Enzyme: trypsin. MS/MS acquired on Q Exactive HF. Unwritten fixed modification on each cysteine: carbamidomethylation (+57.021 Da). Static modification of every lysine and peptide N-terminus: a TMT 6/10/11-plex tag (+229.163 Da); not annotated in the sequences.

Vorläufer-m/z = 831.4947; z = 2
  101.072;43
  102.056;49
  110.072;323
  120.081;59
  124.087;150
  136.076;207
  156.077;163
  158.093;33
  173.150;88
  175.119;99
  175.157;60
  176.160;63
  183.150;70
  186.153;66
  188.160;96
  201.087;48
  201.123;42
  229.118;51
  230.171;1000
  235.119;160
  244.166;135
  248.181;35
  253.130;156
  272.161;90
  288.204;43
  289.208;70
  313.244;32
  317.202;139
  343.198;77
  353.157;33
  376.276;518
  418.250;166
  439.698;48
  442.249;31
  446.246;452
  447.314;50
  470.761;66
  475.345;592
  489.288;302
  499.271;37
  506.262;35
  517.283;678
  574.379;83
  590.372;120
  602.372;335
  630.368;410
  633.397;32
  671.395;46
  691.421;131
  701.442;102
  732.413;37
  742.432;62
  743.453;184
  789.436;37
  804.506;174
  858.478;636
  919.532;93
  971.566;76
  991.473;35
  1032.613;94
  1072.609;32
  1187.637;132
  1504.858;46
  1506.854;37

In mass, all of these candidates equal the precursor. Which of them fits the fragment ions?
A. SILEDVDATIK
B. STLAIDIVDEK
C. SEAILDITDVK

C, namely SEAILDITDVK.

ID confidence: firm, 99%
Assignments: 102.056 = immonium E | 201.087 = internal EA | 201.123 = internal LD-CO | 229.118 = internal LD | 230.171 = tag ion | 289.208 = a1 | 317.202 = b1 | 376.276 = y1 | 418.250 = a2 | 446.246 = b2 | 475.345 = y2 | 489.288 = a3 | 499.271 = b3-H2O | 517.283 = b3 | 590.372 = y3 | 602.372 = a4 | 630.368 = b4 | 691.421 = y4 | 743.453 = b5 | 804.506 = y5 | 858.478 = b6 | 919.532 = y6 | 971.566 = b7 | 1032.613 = y7 | 1072.609 = b8 | 1187.637 = b9